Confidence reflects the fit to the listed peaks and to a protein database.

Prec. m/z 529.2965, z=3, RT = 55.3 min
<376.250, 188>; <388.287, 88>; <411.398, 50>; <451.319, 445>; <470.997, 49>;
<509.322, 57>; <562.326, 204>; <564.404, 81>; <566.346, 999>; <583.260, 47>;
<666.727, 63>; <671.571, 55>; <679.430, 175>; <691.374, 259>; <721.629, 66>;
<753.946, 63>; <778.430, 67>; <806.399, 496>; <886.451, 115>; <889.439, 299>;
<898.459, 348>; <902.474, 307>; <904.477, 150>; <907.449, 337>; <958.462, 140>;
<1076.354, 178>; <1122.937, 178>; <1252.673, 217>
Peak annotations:
376.250 → b1
451.319 → y1
562.326 → b2
566.346 → y2
679.430 → y3
691.374 → b3
806.399 → b4
889.439 → b5-H2O
907.449 → b5
Proposed sequence: [TMTpro]-AWEDTLDK[TMTpro] - confident, 99%
Elemental formula: C59[13C]14H114N12[15N]4O22
Explained intensity: 59%
Bonds covered: 7 of 7
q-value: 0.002
Protein match: Extracellular matrix protein 1 (ECM1, Q16610)
Position in protein: 361-368
Organism: Homo sapiens
Measured neutral mass: 1584.868 Da
Residues the ladder does not order: none

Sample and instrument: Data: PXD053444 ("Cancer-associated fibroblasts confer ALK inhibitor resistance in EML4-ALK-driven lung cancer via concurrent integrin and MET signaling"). In terms of species, the sample is from Homo sapiens. Proteins were cut into peptides with trypsin. Measured on Q Exactive.